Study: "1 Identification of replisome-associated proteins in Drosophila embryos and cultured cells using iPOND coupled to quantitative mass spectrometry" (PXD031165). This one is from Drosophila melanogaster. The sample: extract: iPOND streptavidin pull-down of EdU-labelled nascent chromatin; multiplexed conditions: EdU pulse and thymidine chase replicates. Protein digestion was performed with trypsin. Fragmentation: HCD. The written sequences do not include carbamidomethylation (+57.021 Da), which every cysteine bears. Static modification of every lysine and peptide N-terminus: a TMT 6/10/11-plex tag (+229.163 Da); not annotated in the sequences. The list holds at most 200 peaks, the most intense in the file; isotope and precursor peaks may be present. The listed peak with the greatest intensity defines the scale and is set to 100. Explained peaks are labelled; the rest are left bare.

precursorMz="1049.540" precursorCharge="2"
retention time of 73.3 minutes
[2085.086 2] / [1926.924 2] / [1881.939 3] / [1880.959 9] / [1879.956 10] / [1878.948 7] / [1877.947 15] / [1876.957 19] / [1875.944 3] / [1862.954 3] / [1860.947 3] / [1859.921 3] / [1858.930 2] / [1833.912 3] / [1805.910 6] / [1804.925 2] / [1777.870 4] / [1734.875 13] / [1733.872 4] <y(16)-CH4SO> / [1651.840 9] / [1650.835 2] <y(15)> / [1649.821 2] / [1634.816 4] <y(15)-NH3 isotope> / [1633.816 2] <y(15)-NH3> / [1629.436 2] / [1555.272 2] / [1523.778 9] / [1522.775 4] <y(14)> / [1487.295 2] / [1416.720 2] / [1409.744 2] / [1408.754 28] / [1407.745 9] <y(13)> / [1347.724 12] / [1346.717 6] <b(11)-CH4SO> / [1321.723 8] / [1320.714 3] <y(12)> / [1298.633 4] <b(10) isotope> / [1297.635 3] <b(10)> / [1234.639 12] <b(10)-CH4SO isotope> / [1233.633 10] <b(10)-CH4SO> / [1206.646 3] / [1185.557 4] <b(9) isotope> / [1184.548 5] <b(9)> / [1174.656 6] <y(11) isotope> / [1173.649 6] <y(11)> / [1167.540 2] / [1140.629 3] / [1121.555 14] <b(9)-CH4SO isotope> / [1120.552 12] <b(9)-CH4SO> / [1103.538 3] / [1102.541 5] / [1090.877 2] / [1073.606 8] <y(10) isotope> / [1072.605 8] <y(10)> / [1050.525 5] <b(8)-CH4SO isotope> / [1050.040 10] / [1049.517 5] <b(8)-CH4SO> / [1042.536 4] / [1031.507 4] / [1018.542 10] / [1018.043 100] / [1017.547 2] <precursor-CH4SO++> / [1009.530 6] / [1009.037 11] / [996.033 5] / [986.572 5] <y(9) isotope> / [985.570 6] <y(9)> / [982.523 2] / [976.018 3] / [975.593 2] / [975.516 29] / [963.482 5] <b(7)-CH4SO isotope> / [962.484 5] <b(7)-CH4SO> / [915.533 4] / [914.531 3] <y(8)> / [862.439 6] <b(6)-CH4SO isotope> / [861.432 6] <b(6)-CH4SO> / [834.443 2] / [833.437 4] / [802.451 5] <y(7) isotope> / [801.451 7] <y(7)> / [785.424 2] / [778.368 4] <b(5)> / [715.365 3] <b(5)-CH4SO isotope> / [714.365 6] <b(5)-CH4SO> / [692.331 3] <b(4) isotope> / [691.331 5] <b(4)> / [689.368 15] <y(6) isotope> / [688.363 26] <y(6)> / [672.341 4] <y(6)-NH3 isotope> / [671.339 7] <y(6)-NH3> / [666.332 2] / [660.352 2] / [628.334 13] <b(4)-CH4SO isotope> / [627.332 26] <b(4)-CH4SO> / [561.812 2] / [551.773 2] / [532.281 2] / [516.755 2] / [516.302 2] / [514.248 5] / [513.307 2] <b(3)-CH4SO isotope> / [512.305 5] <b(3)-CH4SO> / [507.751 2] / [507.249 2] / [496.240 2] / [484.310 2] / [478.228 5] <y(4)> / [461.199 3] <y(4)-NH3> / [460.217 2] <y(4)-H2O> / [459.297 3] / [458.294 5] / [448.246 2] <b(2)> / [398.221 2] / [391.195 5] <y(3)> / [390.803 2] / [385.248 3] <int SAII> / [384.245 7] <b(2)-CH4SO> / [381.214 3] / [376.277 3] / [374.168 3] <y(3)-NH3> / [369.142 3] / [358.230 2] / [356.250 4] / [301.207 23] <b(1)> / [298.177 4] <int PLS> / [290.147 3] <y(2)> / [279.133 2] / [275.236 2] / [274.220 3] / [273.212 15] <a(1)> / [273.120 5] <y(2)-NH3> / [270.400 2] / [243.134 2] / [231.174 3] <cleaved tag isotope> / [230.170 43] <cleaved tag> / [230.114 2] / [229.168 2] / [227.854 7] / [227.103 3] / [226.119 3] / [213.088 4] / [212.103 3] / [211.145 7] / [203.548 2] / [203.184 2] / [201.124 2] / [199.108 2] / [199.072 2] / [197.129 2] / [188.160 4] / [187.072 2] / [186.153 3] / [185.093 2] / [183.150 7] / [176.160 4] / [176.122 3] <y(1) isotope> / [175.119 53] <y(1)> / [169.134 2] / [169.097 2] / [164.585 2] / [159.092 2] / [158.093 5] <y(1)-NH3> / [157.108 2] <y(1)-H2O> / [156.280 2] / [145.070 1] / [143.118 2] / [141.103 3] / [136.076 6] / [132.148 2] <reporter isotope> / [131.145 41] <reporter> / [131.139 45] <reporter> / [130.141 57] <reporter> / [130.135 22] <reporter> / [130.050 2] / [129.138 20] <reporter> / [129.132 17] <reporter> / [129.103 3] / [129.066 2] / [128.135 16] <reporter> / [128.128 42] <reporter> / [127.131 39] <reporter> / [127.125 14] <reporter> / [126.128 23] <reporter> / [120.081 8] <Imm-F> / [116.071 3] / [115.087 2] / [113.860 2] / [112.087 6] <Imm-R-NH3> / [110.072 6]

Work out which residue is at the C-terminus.
Arginine, i.e. R.

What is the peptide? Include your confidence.
AM[Oxidation]QDSFTSAIIPLSTDR
Chance of being right: 99%

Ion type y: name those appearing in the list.
y1, y2, y3, y4, y6, y7, y8, y9, y10, y11, y12, y13, y14 and y15.

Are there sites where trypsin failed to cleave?
Missed sites: 0.

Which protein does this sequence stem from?
LD44914p (Dmel\CG1635, Q95TK5), residues 98 to 114.